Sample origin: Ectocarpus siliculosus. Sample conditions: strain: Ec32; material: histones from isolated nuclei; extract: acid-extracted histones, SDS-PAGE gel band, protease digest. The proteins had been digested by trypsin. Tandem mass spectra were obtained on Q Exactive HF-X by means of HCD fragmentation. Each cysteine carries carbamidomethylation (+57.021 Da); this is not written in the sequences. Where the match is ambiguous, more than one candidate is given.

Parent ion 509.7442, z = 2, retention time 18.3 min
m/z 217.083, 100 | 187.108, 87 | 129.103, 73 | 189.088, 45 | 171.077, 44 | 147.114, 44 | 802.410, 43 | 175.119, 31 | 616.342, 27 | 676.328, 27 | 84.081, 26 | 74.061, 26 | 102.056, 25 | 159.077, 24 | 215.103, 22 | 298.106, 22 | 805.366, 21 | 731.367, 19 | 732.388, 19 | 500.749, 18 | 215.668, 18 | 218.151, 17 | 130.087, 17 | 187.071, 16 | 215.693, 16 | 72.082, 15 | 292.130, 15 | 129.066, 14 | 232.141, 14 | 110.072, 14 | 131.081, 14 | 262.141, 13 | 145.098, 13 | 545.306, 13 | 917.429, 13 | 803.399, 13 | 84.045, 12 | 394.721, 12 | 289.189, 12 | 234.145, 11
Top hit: TDADANAAAAK
Confidence: 99%
Matched intensity: 46%
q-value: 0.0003
Taxon: Ectocarpus siliculosus
Observed mass: 1017.474 Da
Fragment matches:
m/z 147.114: y1+
m/z 218.151: y2+
m/z 289.189: y3+
m/z 545.306: y6+
m/z 616.342: y7+
m/z 731.367: y8+
m/z 802.410: y9+
m/z 917.429: y10+
m/z 217.083: b2+
m/z 129.103: y1-H2O+
m/z 130.087: y1-NH3+
m/z 74.061: a1+
m/z 189.088: a2+
m/z 84.081: immonium K-NH3